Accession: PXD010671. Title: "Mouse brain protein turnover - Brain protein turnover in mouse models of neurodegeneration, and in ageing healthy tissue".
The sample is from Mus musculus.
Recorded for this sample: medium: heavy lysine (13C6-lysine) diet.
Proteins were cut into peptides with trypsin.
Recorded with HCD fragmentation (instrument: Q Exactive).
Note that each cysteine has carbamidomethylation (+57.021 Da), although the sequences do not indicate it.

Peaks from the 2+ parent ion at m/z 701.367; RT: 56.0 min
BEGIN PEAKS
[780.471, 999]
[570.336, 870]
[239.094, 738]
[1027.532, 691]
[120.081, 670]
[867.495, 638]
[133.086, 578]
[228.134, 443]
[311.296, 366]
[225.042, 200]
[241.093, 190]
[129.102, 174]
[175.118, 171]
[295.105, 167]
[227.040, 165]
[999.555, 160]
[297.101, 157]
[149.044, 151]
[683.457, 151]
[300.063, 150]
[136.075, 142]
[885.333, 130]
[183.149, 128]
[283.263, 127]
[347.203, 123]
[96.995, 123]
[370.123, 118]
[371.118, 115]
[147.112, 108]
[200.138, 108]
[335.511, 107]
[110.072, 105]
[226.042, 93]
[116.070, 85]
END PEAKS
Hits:
1. GGLFCSPLPGAGLR (0.90)
Modifications: only the fixed ones | Molecular formula: C62H100N18O17S | Calculated mass: 1400.7235 Da | Cleavages seen: 6 of 13 | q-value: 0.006 | Protein match: MKIAA0297 protein (Tecpr2, Q6ZQE1) | Location: 851-864 | Residues whose order the peaks leave open: G1-L3, P7-L8, P9-L13
Identified fragments: 780.471: y8 | 570.336: y6 | 1027.532: y10 | 120.081: imm. F | 867.495: y9 | 228.134: b3 | 175.118: y1 | 200.138: a3